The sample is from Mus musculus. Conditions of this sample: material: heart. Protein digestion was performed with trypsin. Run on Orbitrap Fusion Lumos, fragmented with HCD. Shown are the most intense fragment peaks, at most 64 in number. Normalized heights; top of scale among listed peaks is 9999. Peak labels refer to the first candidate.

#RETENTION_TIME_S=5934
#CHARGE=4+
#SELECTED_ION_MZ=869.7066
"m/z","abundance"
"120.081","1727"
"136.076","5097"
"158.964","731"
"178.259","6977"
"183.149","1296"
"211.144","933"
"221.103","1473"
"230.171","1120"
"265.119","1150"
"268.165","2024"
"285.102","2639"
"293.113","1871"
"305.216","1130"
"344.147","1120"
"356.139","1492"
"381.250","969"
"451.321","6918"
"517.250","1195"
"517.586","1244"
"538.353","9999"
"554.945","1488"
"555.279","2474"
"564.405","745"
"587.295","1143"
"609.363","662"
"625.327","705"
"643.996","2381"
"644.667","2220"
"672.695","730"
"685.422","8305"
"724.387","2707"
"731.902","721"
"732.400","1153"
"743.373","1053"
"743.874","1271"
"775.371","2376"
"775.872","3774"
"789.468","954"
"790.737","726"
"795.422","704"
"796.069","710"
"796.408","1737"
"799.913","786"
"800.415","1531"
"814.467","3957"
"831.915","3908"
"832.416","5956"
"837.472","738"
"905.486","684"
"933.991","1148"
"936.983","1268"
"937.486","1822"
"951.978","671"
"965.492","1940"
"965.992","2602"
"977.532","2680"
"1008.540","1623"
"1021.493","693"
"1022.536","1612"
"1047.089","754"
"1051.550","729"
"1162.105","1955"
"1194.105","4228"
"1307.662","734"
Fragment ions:
  538.353 y2
  685.422 y3
  451.321 y1
  832.416 b15(2+) 13C
  136.076 Y immonium
  814.467 y4
  831.915 b15(2+)
  775.872 b14(2+) 13C
  977.532 y5
  285.102 b2
  965.992 b18(2+) 13C
  555.279 b15(3+) 13C
  643.996 b18(3+)
  775.371 b14(2+)
  268.165 internal PLG
  965.492 b18(2+)
  293.113 internal YE
  937.486 b17(2+) 13C
  796.408 b22(3+) 13C
  120.081 F immonium
  356.139 b3
  554.945 b15(3+)
  221.103 b2-64
  183.149 internal LP-28
  936.983 b17(2+)
  517.586 b14(3+) 13C
  517.250 b14(3+)
  265.119 internal YE-28
  587.295 b16(3+)
  305.216 cleaved tag
  344.147 internal LDD
  381.250 internal LPLG
  211.144 internal LP
  796.069 b22(3+)
  795.422 b7-64
  609.363 internal PLGLLD
Top candidate: M[+15.9949]HAAYIRPGGVHQDLPLGLLDDIYEFSK[+304.2071], probability 0.80 or MH[+15.9949]AAYIRPGGVHQDLPLGLLDDIYEFSK[+304.2071], probability 0.10
From protein: NADH dehydrogenase [ubiquinone] iron-sulfur protein 2, mitochondrial (Ndufs2, Q91WD5)